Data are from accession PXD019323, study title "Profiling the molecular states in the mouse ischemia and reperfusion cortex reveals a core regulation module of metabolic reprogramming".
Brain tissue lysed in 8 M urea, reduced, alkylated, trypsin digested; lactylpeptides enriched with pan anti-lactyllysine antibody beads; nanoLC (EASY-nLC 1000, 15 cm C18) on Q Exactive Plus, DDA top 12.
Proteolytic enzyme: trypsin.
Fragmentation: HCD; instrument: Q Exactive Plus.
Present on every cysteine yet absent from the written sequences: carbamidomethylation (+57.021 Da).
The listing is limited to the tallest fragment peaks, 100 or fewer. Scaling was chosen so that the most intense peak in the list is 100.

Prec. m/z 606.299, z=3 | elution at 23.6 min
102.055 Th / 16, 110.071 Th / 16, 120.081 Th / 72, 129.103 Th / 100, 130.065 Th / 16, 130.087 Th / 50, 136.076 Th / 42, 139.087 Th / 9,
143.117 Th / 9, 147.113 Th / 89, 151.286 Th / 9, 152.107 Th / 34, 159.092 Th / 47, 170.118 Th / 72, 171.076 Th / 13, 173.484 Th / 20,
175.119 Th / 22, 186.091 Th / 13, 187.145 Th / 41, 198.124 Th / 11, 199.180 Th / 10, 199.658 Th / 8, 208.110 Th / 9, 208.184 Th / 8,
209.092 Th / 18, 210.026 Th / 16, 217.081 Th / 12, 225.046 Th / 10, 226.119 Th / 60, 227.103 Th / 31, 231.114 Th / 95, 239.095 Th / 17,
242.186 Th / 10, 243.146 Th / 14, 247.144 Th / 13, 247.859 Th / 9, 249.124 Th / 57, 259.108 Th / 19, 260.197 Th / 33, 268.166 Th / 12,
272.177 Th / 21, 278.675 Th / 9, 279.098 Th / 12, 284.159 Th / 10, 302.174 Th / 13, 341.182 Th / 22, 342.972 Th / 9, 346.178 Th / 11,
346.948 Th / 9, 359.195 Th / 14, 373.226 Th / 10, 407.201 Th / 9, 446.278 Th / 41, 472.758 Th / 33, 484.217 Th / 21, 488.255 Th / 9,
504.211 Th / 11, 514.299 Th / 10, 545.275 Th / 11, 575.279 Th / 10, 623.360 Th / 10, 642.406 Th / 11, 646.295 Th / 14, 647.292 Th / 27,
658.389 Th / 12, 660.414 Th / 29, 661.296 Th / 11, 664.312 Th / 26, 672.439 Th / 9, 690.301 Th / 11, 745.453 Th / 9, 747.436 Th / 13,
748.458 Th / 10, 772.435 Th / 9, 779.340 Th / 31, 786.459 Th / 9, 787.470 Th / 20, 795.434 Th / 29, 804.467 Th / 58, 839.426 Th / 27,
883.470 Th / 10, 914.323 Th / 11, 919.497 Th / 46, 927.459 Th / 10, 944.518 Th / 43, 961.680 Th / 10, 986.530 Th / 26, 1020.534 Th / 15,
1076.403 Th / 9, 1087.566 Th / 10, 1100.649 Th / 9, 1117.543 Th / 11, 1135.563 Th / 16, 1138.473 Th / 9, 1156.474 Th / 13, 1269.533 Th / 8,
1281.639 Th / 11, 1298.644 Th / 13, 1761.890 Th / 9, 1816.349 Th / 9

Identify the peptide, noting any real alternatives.
EFNKYDTDGSK(+86.04)WIK
Estimated confidence: 90%
Not ruled out: none

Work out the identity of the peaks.
- 129.103: y1-H2O+
- 147.113: y1+
- 120.081: immonium F
- 804.467: y6+
- 249.124: a2+
- 130.087: y1-NH3+
- 159.092: immonium W
- 919.497: y7+
- 136.076: immonium Y
- 446.278: y3+
- 260.197: y2+
- 779.340: b12++
- 660.414: y4+
- 664.312: b5-H2O+
- 341.182: int. GSK(+86.04)-H2O
- 259.108: b2-H2O+
- 1135.563: y9+
- 102.055: a1+
- 1020.534: y8+
- 359.195: int. GSK(+86.04)
- 747.436: y5+
- 1298.644: y10+
- 545.275: int. GSK(+86.04)W
- 1117.543: y9-H2O+
- 242.186: y2-H2O+
- 786.459: y6-H2O+
- 488.255: int. SK(+86.04)W